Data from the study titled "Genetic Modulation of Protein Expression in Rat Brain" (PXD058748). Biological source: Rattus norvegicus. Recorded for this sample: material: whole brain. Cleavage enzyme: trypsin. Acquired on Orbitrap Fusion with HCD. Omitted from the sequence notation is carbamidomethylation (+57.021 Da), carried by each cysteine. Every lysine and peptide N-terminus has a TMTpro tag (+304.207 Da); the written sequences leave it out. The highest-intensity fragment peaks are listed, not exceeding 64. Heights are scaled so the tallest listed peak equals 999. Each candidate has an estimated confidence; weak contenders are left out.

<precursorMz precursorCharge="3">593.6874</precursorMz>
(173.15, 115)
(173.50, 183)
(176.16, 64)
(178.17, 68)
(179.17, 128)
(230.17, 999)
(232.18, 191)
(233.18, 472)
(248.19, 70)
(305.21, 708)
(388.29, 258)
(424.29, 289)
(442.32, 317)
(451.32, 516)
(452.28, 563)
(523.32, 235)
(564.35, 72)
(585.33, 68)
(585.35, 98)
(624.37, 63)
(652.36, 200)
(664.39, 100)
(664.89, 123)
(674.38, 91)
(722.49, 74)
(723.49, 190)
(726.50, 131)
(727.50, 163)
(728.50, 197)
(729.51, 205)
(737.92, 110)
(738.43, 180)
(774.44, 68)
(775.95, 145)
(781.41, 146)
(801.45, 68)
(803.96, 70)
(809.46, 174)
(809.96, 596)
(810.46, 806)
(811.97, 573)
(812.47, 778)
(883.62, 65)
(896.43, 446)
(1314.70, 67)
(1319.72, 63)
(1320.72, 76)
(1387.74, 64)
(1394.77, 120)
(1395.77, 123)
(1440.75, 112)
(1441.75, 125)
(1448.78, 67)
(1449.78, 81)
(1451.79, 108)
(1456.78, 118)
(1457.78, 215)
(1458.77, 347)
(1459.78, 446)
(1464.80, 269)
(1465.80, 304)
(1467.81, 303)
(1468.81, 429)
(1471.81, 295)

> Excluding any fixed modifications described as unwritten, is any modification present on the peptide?
No modifications to list.

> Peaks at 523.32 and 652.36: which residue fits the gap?
Measured gap 129.04 versus residue mass 129.04: a match to glutamate (E).

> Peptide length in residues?
7 residues in total.

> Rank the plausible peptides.
- FAEEDKK (prob. 0.99)

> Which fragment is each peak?
451.32 is y1+; 883.62 is y2+; 442.32 is y2++; 564.35 is y4++; 664.39 is y6++; 452.28 is b1+; 523.32 is b2+; 652.36 is b3+; 781.41 is b4+; 896.43 is b5+; 424.29 is a1+; 624.37 is a3+; 305.21 is tag ion; 664.89 is y6++ M+1